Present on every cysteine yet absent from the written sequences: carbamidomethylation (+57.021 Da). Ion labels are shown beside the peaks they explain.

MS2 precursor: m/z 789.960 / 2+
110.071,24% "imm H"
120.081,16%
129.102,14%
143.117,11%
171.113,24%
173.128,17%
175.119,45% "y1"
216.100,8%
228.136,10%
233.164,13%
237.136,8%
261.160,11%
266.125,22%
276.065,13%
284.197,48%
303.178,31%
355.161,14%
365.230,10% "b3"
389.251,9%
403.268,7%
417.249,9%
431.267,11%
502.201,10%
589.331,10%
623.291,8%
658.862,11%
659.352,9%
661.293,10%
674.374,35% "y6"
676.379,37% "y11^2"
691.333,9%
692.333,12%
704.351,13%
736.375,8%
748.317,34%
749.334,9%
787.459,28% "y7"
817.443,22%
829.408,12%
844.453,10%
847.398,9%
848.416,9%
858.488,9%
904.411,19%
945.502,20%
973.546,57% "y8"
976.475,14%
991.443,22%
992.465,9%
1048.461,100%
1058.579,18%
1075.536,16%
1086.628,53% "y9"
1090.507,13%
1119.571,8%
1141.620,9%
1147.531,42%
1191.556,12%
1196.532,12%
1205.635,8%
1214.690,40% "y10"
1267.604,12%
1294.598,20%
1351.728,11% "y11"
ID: KVHQLWLSVEALR
Chance of being right: 99%
Not ruled out: nothing close
Mods: none
Formula: C73H119N21O18
Intensity explained: 28%
Source protein: MICOS complex subunit MIC60 (IMMT, F1MXX0)
Protein positions: 549-561
Species: Bos taurus
Precursor neutral mass: 1577.905 Da
Likely co-fragmented peptide: EGSVM[+15.9949]LQIDVDTVR [z=2] - y5 589.331, y7 817.443, y8 945.502, y9 1058.579

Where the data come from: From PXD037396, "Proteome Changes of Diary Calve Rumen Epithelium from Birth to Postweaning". The sample was sourced from Bos taurus. Conditions of this sample: strain: Holstein; material: rumen epithelium. Proteins were subjected to digestion with trypsin. Note that the data were acquired on Q Exactive HF with HCD fragmentation.